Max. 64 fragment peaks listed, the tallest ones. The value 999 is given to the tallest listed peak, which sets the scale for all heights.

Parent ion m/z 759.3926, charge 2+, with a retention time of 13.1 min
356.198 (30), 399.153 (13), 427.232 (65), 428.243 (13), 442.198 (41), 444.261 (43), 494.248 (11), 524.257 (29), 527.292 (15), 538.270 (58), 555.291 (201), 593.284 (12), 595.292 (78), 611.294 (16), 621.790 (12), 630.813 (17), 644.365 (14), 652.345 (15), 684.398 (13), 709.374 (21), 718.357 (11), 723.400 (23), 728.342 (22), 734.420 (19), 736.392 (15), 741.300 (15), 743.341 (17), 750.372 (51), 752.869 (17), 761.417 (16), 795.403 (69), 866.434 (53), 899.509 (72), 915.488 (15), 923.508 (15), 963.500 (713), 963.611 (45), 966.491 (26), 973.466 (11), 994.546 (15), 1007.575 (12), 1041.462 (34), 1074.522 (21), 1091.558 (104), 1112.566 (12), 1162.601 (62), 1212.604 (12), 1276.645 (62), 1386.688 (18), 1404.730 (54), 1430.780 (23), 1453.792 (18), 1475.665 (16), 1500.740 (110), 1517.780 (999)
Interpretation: LQNAQPASIATTM(ox)R, probability 99%
Error: +2.5 ppm
Share of listed intensity explained: 74%
Backbone bonds with an ion: 8 of 13
Organism: Phytophthora nicotianae
Neutral mass: 1516.771 Da
Identified fragments: 524.257 -> y4, 595.292 -> y5 +A, 795.403 -> y7 +SI, 866.434 -> y8 +A, 963.500 -> y9 +P, 1091.558 -> y10 +Q, 1162.601 -> y11 +A, 1276.645 -> y12 +N, 356.198 -> b3 +LQN, 427.232 -> b4 +A, 555.291 -> b5 +Q, 652.345 -> b6 +P, 923.508 -> b9 +ASI, 994.546 -> b10 +A, 1074.522 -> y10-NH3, 1386.688 -> y13-H2O, 538.270 -> b5-NH3, 1517.780 -> precursor

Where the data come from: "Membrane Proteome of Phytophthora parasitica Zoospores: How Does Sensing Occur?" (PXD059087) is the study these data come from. Derived from Phytophthora nicotianae. Recorded for this sample: material: zoospore flagella membrane fraction; time: zoospore stage; medium: V8 liquid medium, then 2% water agar for 7 days, zoospores released in water; extract: membrane-enriched (Mem-PER), SDS-PAGE gel band in-gel tryptic digest. Protease for the digest: trypsin. What were the spectra measured on? timsTOF Pro.